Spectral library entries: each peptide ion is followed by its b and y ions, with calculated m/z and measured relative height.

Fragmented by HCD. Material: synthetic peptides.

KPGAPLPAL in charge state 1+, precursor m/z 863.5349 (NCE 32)
300.192 999 y3
354.214 386 b4
510.329 189 y5
564.350 743 b6
661.403 95 b7
732.440 117 b8
735.440 192 y8

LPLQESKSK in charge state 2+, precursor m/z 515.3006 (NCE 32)
147.113 434 y1
211.144 248 b2
234.145 47 y2
324.228 35 b3
353.690 26 y6^2
410.232 48 y7^2
449.272 67 y4
458.759 999 y8^2
578.314 136 y5
706.373 256 y6
796.456 33 b7
819.457 314 y7
883.488 40 b8
916.510 205 y8

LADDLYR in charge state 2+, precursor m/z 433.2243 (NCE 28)
175.119 78 y1
185.128 238 b2
300.155 26 b3
338.182 60 y2
415.182 16 b4
451.266 253 y3
528.266 3 b5
566.293 254 y4
681.320 999 y5
752.357 788 y6

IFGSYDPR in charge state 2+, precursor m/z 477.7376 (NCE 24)
175.119 22 y1
261.160 296 b2
272.172 999 y2
318.181 52 b3
387.199 17 y3
405.213 26 b4
421.196 56 y7^2
550.262 44 y4
637.294 71 y5
683.304 76 b6
694.315 931 y6
841.384 335 y7

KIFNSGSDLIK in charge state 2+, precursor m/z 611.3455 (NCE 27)
147.113 387 y1
242.186 245 b2
260.197 123 y2
373.281 204 y3
389.255 76 b3
425.209 31 b8^2
481.751 42 b9^2
488.308 19 y4
490.756 18 y9^2
503.298 29 b4
538.293 11 b10^2
547.298 22 y10^2
575.340 23 y5
590.330 23 b5
632.361 143 y6
647.351 9 b6
719.393 182 y7
734.383 9 b7
833.436 241 y8
849.410 214 b8
962.494 275 b9
980.505 999 y9
1075.578 264 b10
1093.589 389 y10

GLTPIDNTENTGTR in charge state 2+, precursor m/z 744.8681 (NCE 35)
171.113 568 b2
175.119 591 y1
333.188 123 y3
434.236 138 y4
548.279 225 y5
609.291 670 y11^2
677.321 239 y6
778.369 169 y7
892.412 549 y8
1007.439 999 y9
1120.523 401 y10
1217.576 625 y11